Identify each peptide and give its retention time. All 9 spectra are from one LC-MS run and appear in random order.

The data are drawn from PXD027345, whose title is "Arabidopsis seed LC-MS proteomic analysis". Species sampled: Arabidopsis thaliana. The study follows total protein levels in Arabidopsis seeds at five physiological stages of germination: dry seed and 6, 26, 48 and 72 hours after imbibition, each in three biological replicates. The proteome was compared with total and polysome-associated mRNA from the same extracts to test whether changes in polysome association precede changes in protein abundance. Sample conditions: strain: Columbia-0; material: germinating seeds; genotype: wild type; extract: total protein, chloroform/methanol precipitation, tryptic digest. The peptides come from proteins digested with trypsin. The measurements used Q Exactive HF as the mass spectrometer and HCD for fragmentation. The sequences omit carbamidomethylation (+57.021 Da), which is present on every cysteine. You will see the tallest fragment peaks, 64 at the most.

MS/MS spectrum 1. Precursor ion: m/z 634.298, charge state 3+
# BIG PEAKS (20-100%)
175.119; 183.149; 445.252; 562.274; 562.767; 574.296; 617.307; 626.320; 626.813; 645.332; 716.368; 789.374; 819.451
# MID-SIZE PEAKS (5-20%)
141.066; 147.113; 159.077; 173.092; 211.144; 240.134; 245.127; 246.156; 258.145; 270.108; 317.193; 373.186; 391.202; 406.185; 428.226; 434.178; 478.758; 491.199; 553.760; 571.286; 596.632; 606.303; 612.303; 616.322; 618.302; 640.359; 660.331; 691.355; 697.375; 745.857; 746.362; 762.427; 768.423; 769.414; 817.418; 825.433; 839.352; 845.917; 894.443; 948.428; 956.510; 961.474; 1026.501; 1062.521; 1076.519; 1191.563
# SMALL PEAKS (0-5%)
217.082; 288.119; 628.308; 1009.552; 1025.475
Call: ASEYMKETGSTAAEQAAR
Estimated confidence: 0.99
Matched peaks:
y1 175.119
y2 246.156
y3 317.193
y4 445.252
y5 574.296
y6 645.332
y7 716.368
y8 817.418
y10 961.474
y11 1062.521
y12 1191.563
y13^2 660.331
b2 159.077
b3 288.119
y4-NH3 428.226
y6-NH3 628.308
b2-H2O 141.066
b3-H2O 270.108
RT (min): 16.0

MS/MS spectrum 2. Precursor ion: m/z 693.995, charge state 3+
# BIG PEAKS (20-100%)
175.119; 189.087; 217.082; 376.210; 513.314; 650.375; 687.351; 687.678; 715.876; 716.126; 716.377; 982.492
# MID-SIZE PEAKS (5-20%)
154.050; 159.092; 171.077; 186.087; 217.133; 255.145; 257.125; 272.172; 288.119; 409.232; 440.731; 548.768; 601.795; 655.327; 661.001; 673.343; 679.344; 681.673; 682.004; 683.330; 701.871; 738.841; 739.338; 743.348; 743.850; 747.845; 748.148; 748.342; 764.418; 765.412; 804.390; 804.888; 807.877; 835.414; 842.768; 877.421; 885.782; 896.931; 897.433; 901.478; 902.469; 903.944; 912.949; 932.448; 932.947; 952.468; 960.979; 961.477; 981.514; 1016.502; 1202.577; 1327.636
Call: SEAGQIEYWDHNHPQLR
Estimated confidence: 0.99
Matched peaks:
y1 175.119
y4 513.314
y5 650.375
y6 764.418
y7 901.478
y8 1016.502
y9 1202.577
y9^2 601.795
y10^2 683.330
y11^2 747.845
y12^2 804.390
y14^2 896.931
y15^2 932.448
b2 217.082
b3 288.119
y11-H2O^2 738.841
y11-NH3^2 739.338
a2 189.087
internal-AGQ 257.125
immonium W 159.092
y11^2 iso1 748.342
y12^2 iso1 804.888
y14^2 iso1 897.433
y15^2 iso1 932.947
RT (min): 25.5

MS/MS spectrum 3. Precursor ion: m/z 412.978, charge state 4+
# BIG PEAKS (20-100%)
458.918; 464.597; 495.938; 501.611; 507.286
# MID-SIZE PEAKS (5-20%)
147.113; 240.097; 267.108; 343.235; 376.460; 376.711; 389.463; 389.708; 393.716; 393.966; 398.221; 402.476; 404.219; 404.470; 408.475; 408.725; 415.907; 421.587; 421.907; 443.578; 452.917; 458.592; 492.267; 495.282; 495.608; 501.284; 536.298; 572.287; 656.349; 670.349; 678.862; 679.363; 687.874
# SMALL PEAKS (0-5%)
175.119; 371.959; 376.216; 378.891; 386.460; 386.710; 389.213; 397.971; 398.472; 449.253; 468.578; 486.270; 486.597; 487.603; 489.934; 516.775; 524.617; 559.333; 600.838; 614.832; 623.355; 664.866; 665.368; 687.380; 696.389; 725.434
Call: [Acetyl]-SQEQPRRPREPVK
Estimated confidence: 0.98
Matched peaks:
y1 147.113
y3 343.235
y6 725.434
y10^3 421.587
y11^2 696.389
y11^3 464.597
y12^3 507.286
b11^3 468.578
y9-NH3^2 559.333
y10-NH3^2 623.355
y11-NH3^2 687.874
b2-H2O 240.097
prec-H2O^4 408.475
prec-NH3^4 408.725
RT (min): 13.3

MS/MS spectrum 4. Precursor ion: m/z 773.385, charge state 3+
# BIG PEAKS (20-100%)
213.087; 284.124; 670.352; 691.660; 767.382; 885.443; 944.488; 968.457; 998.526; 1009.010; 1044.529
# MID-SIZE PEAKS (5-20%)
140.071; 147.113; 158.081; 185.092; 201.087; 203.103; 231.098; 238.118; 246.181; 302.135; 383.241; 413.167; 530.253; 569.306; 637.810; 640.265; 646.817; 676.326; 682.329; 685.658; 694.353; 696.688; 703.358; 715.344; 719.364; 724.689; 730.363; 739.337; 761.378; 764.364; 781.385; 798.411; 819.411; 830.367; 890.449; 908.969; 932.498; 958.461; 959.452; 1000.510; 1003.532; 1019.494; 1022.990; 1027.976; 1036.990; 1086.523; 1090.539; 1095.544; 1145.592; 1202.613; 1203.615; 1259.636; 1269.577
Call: ETAEAGRDKTGGFLSQTGEHVK
Estimated confidence: 0.99
Matched peaks:
y1 147.113
y2 246.181
y3 383.241
y5 569.306
y6 670.352
y7 798.411
y8 885.443
y9 998.526
y10 1145.592
y11 1202.613
y12 1259.636
y17^2 908.969
y18^2 944.488
y19^2 1009.010
y20^2 1044.529
y20^3 696.688
b2 231.098
b3 302.135
b7 715.344
b8 830.367
b9 958.461
b10^2 530.253
b19^2 968.457
b20^2 1036.990
b21^2 1086.523
y7-NH3 781.385
b2-H2O 213.087
b3-H2O 284.124
b4-H2O 413.167
b19-H2O^2 959.452
b20-H2O^2 1027.976
a2 203.103
prec-H2O^3 767.382
internal-AE 201.087
y11 iso1 1203.615
RT (min): 16.6

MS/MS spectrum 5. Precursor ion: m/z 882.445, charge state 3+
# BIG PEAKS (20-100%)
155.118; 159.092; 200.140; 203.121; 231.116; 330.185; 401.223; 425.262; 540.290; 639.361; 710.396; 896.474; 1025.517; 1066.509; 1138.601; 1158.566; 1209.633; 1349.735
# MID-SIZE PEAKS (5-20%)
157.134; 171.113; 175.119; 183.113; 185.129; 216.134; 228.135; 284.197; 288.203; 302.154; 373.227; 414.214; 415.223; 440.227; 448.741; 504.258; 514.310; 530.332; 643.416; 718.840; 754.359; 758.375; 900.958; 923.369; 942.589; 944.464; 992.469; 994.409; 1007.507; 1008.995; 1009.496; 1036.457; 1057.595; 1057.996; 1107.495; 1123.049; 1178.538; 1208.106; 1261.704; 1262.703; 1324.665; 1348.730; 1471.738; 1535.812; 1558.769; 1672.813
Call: VMVAIDESKNSFDALEWAVDHLR
Estimated confidence: 0.99
Matched peaks:
y1 175.119
y2 288.203
y3 425.262
y4 540.290
y5 639.361
y6 710.396
y7 896.474
y7^2 448.741
y8 1025.517
y9 1138.601
y10 1209.633
y11 1324.665
y12 1471.738
y13 1558.769
y14 1672.813
y15^2 900.958
y16^2 944.464
y17^2 1008.995
y18^2 1066.509
y19^2 1123.049
y20^2 1158.566
y21^2 1208.106
b2 231.116
b3 330.185
b4 401.223
b5 514.310
b7 758.375
b13^2 718.840
b14^2 754.359
y7-NH3^2 440.227
y8-H2O 1007.507
y8-H2O^2 504.258
y18-NH3^2 1057.996
a2 203.121
a4 373.227
internal-AI-CO 157.134
internal-VA 171.113
internal-AI 185.129
internal-SK 216.134
internal-VAI 284.197
internal-MVA 302.154
immonium W 159.092
y17^2 iso1 1009.496
RT (min): 56.2

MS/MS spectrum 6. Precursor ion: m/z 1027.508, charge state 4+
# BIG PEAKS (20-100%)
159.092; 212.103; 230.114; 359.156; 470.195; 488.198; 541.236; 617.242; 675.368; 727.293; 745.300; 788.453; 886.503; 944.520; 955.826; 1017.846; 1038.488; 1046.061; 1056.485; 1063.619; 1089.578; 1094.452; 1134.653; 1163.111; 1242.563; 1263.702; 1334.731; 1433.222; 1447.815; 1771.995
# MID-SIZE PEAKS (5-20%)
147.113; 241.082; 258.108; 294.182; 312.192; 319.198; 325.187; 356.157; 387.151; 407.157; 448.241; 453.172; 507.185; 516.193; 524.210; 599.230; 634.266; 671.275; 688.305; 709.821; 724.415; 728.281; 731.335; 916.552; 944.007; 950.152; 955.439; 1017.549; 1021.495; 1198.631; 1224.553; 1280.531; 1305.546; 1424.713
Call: TQEEEQPLTWPSGNNAFSGFDPNIIAEAFKINIETAK
Estimated confidence: 0.99
Matched peaks:
y1 147.113
y3 319.198
y4 448.241
y6 675.368
y7 788.453
y8 916.552
y9 1063.619
y10 1134.653
y11 1263.702
y12 1334.731
y13 1447.815
y13^2 724.415
y16 1771.995
y16^2 886.503
y17^2 944.007
y18^2 1017.549
y19^2 1046.061
y20^2 1089.578
y21^2 1163.111
y22^2 1198.631
y27^2 1433.222
y27^3 955.826
y28^3 1017.846
b2 230.114
b3 359.156
b4 488.198
b5 617.242
b6 745.300
b8 955.439
b9 1056.485
b10 1242.563
y27-NH3^2 1424.713
b2-H2O 212.103
b5-H2O 599.230
b6-H2O 727.293
b6-NH3 728.281
b10-H2O 1224.553
internal-QE 258.108
internal-PLT-H2O 294.182
internal-PLT 312.192
internal-PNI 325.187
internal-PSGN 356.157
internal-QEE 387.151
internal-SGFD 407.157
internal-QEEE 516.193
internal-PSGNNA 541.236
immonium W 159.092
RT (min): 67.1

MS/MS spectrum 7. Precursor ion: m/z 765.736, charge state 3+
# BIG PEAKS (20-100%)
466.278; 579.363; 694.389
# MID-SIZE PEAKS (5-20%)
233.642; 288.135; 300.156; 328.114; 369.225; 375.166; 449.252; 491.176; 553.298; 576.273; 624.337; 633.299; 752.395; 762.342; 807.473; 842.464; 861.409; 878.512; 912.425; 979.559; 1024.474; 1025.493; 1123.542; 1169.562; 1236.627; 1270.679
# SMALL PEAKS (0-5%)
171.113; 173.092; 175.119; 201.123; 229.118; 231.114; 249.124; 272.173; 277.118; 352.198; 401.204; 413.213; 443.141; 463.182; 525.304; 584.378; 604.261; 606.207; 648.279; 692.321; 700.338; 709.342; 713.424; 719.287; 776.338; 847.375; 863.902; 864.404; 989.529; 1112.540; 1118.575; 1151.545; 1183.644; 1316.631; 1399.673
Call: IGEGPVAQCISGFTALDIPPPR
Estimated confidence: 0.99
Matched peaks:
y1 175.119
y2 272.173
y3 369.225
y4 466.278
y4^2 233.642
y5 579.363
y6 694.389
y7 807.473
y8 878.512
y9 979.559
y11 1183.644
y12 1270.679
b2 171.113
b3 300.156
b6 553.298
b7 624.337
b8 752.395
b9 912.425
b11 1112.540
b12 1169.562
b13 1316.631
y3-NH3 352.198
y4-NH3 449.252
b12-H2O 1151.545
b14-H2O 1399.673
a6 525.304
internal-TA 173.092
internal-IS 201.123
internal-LD 229.118
internal-FT-H2O 231.114
internal-FT 249.124
internal-TALD 401.204
RT (min): 49.8

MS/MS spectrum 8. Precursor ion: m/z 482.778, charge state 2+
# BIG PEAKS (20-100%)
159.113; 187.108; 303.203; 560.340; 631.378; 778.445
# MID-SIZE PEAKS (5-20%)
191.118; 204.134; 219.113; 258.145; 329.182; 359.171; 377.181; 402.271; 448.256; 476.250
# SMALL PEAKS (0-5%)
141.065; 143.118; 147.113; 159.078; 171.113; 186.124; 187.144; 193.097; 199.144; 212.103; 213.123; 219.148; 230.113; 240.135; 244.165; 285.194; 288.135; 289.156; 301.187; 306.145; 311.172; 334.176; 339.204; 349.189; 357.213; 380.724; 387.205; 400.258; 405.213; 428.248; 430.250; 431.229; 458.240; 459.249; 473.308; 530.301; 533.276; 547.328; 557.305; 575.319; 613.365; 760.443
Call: SVFASAVVGK
Estimated confidence: 0.99
Matched peaks:
y1 147.113
y2 204.134
y3 303.203
y4 402.271
y5 473.308
y6 560.340
y7 631.378
y8 778.445
b2 187.108
b3 334.176
b4 405.213
y2-H2O 186.124
y3-H2O 285.194
y7-H2O 613.365
y8-H2O^2 380.724
b4-H2O 387.205
a2 159.113
internal-AS-H2O 141.065
internal-AV-CO 143.118
internal-AS 159.078
internal-AV 171.113
internal-FA-CO 191.118
internal-VV 199.144
internal-ASA-H2O 212.103
internal-FA 219.113
internal-ASA 230.113
internal-SAV-H2O 240.135
internal-SAV 258.145
internal-FAS-H2O 288.135
internal-FAS 306.145
internal-ASAV 329.182
internal-SAVV 357.213
internal-FASA 377.181
RT (min): 23.0

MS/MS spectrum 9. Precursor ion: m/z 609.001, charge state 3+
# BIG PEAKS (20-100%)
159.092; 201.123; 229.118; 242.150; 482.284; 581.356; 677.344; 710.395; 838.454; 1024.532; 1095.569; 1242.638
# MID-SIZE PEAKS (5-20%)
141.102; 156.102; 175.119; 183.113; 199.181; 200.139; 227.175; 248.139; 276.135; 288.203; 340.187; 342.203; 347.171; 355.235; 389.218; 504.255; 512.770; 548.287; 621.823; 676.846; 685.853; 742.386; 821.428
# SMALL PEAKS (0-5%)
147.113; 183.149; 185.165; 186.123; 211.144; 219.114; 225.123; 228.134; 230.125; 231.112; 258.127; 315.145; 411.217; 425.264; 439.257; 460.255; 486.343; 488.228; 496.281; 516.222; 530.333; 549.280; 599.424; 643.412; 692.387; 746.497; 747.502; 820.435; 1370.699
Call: DIILQFAWQEVGHLR
Estimated confidence: 0.99
Matched peaks:
y1 175.119
y2 288.203
y3 425.264
y4 482.284
y5 581.356
y6 710.395
y7 838.454
y8 1024.532
y8^2 512.770
y9 1095.569
y9^2 548.287
y10 1242.638
y10^2 621.823
y11 1370.699
y11^2 685.853
b2 229.118
b3 342.203
y6-H2O 692.387
y7-H2O 820.435
y7-NH3 821.428
y7-NH3^2 411.217
y8-NH3^2 504.255
y11-H2O^2 676.846
y11-NH3^2 677.344
a2 201.123
internal-II-CO 199.181
internal-FA 219.114
internal-II 227.175
internal-LQ 242.150
internal-QF-CO 248.139
internal-QF 276.135
internal-WQ 315.145
internal-QFA 347.171
internal-ILQ 355.235
internal-LQF 389.218
internal-LQFA 460.255
immonium W 159.092
RT (min): 56.4